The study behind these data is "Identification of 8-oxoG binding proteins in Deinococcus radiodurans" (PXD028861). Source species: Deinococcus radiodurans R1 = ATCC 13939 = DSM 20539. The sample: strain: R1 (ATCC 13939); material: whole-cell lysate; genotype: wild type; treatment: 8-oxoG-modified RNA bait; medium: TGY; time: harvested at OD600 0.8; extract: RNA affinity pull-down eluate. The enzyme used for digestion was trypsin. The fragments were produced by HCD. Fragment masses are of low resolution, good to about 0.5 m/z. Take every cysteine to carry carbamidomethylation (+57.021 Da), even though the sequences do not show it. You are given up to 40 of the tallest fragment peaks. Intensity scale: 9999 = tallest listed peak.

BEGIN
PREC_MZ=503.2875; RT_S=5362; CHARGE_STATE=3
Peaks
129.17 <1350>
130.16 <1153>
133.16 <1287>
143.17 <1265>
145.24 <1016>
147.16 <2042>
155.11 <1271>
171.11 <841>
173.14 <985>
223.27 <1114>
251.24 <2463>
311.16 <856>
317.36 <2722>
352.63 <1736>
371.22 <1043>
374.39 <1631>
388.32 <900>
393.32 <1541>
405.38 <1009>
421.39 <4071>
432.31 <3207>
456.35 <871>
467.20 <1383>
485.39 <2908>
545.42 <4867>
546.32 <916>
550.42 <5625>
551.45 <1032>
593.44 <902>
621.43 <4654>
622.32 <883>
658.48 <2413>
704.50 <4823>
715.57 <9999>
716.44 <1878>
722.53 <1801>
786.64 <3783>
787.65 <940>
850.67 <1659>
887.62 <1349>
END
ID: HLGIEATAGLLDGLK [99%]
Elemental formula: C67H114N18O21; Precursor mass error: +0.1 ppm; Share of listed intensity explained: 78%; Cleavages seen: 11 of 14; Source protein: DNA-directed RNA polymerase subunit beta' (rpoC, Q9RVW0); Species: Deinococcus radiodurans
Peak identities: {"129.17": "y1-H2O", "147.16": "y1", "223.27": "a2", "251.24": "b2", "317.36": "y3", "388.32": "b8-H2O++", "393.32": "a4", "421.39": "b4", "432.31": "y4", "545.42": "y5", "546.32": "y5 isotope", "550.42": "b5", "551.45": "b5 isotope", "593.44": "a6", "621.43": "b6", "622.32": "b6 isotope", "658.48": "y6", "704.50": "b7-H2O", "715.57": "y7", "716.44": "y7 isotope", "722.53": "b7", "786.64": "y8", "787.65": "y8 isotope", "850.67": "b9", "887.62": "y9"}